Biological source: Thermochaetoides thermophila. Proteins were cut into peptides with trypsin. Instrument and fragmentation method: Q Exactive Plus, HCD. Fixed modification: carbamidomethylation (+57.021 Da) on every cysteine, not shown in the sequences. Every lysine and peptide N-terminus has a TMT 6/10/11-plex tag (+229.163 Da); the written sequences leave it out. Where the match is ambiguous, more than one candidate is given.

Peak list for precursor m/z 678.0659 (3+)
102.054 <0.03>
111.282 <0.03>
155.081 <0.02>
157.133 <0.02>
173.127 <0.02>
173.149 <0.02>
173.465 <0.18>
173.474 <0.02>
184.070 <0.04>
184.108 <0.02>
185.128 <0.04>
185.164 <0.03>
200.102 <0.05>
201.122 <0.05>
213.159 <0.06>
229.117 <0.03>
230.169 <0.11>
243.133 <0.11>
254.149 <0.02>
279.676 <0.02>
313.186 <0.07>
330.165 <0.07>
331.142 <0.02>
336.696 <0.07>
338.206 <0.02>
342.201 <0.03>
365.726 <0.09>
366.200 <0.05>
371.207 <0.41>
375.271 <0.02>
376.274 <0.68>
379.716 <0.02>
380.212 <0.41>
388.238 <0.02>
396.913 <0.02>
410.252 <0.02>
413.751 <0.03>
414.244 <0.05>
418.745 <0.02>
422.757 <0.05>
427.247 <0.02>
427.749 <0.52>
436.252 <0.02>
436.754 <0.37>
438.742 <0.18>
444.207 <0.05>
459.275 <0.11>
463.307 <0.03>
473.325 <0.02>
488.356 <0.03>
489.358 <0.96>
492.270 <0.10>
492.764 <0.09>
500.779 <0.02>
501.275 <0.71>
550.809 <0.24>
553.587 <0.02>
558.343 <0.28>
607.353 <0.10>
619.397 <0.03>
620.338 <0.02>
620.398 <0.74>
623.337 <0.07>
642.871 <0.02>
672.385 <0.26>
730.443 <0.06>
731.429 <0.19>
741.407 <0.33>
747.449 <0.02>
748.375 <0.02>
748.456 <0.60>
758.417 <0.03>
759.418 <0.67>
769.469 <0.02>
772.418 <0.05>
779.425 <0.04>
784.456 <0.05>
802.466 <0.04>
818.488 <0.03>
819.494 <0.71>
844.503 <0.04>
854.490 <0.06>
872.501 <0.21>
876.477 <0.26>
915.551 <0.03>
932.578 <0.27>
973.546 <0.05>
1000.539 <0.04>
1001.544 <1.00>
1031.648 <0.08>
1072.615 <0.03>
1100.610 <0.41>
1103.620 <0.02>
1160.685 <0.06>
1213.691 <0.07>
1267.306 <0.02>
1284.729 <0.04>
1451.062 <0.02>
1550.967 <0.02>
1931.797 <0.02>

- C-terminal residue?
  Lysine, i.e. K.

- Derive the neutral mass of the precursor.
  2031.176 Da, the result of (m/z minus 1.00728) times 3.

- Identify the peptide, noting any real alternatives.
  SAAVNSLEVLAQMLK
How sure: 99%

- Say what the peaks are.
  E immonium	102.054
int LA-CO	157.133
int SL-CO	173.127
int LA	185.128
int VL-CO	185.164
int AQ	200.102
int SL	201.122
int VL	213.159
int EV	229.117
tag ion	230.169
int LE	243.133
int LAQ	313.186
int SLE	330.165
int AQM	331.142
int LEV	342.201
y1	376.274
b2	388.238
y5++	410.252
int NSLE	444.207
b3	459.275
y2	489.358
b4	558.343
y3	620.398
b5	672.385
y4-H2O	730.443
y4-NH3	731.429
b6-H2O	741.407
y4	748.456
b6	759.418
y5-NH3	802.466
y5	819.494
a7	844.503
b7-H2O	854.490
b7	872.501
y6-NH3	915.551
y6	932.578
a8	973.546
b8	1001.544
y7	1031.648
a9	1072.615
b9	1100.610
y8	1160.685
b10	1213.691
b11	1284.729

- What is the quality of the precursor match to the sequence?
  Taking 678.0674 as the calculated m/z, the error equals -2.2 ppm.

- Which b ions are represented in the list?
  b2, b3, b4, b5, b6, b7, b8, b9, b10 and b11.

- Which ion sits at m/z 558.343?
  The peak at m/z 558.343 is b4: the first 4 residues (SAAV), charge 1+.